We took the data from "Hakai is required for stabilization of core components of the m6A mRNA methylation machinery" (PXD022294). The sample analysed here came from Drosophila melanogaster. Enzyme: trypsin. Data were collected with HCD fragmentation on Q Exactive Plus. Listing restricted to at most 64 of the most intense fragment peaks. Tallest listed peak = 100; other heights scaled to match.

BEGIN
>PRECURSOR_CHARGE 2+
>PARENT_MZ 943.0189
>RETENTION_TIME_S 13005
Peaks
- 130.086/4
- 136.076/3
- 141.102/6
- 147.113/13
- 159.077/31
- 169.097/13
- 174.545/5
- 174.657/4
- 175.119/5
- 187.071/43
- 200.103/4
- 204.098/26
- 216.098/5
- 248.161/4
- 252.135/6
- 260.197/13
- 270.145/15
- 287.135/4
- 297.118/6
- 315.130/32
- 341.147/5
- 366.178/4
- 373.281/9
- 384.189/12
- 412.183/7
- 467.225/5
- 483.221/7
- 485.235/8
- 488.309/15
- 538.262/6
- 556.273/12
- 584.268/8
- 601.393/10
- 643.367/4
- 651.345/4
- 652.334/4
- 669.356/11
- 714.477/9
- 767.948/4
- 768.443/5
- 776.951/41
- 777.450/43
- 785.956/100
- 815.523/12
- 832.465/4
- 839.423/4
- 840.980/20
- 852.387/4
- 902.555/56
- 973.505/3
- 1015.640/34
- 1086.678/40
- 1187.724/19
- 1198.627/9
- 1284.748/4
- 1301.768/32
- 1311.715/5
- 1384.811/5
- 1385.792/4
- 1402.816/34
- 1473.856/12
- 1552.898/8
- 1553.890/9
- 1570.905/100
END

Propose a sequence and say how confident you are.
DAQPATNTAISTLLDILK [high]

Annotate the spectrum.
y1-NH3 at 130.086; PA-CO internal at 141.102; y1 at 147.113; a2 at 159.077; PA internal at 169.097; b2 at 187.071; AQ internal at 200.103; TN internal at 216.098; PAT-H2O internal at 252.135; y2 at 260.197; PAT internal at 270.145; a3 at 287.135; b3-H2O at 297.118; b3 at 315.130; y3 at 373.281; a4 at 384.189; b4 at 412.183; b5 at 483.221; PATNT internal at 485.235; y4 at 488.309; a6 at 556.273; b6 at 584.268; y5 at 601.393; y6 at 714.477; y15-H2O++ at 776.951; y15-NH3++ at 777.450; y15++ at 785.956; y7 at 815.523; y16-H2O++ at 840.980; b9-H2O at 852.387; y8 at 902.555; y9 at 1015.640; y10 at 1086.678; y11 at 1187.724; y12-NH3 at 1284.748; y12 at 1301.768; y13-H2O at 1384.811; y13-NH3 at 1385.792; y13 at 1402.816; y14 at 1473.856; y15-H2O at 1552.898; y15-NH3 at 1553.890; y15 at 1570.905

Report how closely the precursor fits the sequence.
Referenced to the computed m/z of 943.0175, the error is +1.5 ppm.

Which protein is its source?
Ubiquitin carboxyl-terminal hydrolase (Usp8, Q8MQX4), residues 231 to 248; number of other genes with the same peptide: 1.